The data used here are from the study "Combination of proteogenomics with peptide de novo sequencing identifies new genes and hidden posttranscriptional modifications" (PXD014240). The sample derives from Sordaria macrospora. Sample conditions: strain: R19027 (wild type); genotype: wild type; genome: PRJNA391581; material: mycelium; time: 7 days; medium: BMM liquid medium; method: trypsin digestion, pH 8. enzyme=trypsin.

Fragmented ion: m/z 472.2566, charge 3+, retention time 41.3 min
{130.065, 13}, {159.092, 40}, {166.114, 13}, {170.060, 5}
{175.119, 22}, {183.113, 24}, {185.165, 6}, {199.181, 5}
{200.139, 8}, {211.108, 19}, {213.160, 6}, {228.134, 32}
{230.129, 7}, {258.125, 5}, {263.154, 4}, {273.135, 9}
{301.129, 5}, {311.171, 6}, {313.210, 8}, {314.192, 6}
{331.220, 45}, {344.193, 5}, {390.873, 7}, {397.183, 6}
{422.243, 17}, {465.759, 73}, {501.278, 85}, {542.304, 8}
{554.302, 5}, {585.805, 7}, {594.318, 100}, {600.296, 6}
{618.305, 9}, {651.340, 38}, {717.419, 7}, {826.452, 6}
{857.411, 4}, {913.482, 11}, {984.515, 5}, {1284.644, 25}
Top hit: LNWASGGGLIDRR [0.99]
Modifications: none; Precursor mass error: +0.2 ppm; Intensity explained: 84%; Backbone bonds with an ion: 7 of 12; Protein: RRM domain-containing protein (SMACR_01453, A0A8S8ZVD5); Protein's organism: Sordaria macrospora; Precursor neutral mass: 1413.748 Da
Ion assignments:
159.092 W immonium
166.114 y2²⁺
175.119 y1
200.139 a2
211.108 b2-NH3
228.134 b2
230.129 internal-WA-CO
258.125 internal-WA
273.135 internal-NW-CO
301.129 internal-NW
313.210 y2-H2O
314.192 y2-NH3
331.220 y2
397.183 b3-NH3
422.243 y8²⁺
465.759 y9²⁺
501.278 y10²⁺
542.304 y4-NH3
585.805 y11-NH3²⁺
594.318 y11²⁺
651.340 y12²⁺
826.452 y8-NH3
913.482 y9-NH3
984.515 y10-NH3
1284.644 y12-NH3